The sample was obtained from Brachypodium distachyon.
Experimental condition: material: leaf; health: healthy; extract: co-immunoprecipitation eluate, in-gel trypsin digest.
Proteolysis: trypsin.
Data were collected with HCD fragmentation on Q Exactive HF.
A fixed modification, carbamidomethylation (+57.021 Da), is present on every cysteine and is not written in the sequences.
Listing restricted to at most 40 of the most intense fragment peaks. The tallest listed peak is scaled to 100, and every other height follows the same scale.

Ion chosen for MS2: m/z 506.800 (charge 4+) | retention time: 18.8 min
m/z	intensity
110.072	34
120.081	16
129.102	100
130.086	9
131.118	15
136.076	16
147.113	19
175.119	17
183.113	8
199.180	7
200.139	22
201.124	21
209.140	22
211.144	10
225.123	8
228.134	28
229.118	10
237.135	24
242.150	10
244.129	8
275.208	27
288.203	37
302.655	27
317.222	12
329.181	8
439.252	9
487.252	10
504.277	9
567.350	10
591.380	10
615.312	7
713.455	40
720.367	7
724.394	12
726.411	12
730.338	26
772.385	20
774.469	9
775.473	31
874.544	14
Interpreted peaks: 129.102 -> y1-H2O+, 130.086 -> y1-NH3+, 147.113 -> y1+, 183.113 -> b2-NH3+, 200.139 -> b2+, 244.129 -> b5++, 275.208 -> y2+, 329.181 -> b3+, 439.252 -> internal PLID, 487.252 -> b5+, 567.350 -> internal PLIDK, 591.380 -> y10++, 615.312 -> b6+, 713.455 -> y6+, 730.338 -> b7+
Suggested sequence: AKESAQDILNLKPLIDKK [very high, 99%]
Modified residues: none; Calculated monoisotopic mass: 2023.1677 Da; Explained intensity: 42%; Source protein: Uncharacterized protein (BRADI_1g25430v3, A0A2K2DL14)